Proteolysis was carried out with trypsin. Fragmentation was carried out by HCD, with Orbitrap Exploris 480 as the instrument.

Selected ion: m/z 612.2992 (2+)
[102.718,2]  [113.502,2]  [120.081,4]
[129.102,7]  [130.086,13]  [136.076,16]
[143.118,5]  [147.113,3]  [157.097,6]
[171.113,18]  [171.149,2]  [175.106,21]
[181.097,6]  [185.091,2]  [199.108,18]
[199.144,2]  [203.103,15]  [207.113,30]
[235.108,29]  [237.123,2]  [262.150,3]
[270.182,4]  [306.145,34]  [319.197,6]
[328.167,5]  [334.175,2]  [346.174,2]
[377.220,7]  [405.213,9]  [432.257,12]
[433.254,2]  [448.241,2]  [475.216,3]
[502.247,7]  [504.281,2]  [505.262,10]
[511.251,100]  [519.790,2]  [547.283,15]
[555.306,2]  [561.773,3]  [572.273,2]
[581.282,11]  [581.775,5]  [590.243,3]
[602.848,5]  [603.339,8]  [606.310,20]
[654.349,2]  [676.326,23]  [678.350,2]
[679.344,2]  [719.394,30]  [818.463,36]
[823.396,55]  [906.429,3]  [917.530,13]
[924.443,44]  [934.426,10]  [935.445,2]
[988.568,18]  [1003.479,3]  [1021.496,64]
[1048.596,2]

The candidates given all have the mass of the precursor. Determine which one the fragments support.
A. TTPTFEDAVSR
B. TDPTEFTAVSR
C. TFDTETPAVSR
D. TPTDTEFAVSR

Answer A: TTPTFEDAVSR. Number of matched b and y ions: 10 for A, 4 for B, 3 for C and 6 for D.

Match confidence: 0.99
Peak annotations: 511.251 [y9++] | 1021.496 [y9] | 823.396 [y7] | 924.443 [y8] | 676.326 [y6] | 175.106 [a2] | 171.113 [internal AV] | 199.108 [internal TP] | 547.283 [y5] | 203.103 [b2] | 432.257 [y4] | 502.247 [y9-H2O++] | 181.097 [internal TP-H2O] | 143.118 [internal AV-CO] | 328.167 [internal PTF-H2O] | 120.081 [F immonium] | 561.773 [y10++] | 475.216 [internal PTFE] | 1003.479 [y9-H2O] | 906.429 [y8-H2O] | 590.243 [internal PTFED] | 262.150 [y2] | 346.174 [internal PTF] | 185.091 [b2-H2O]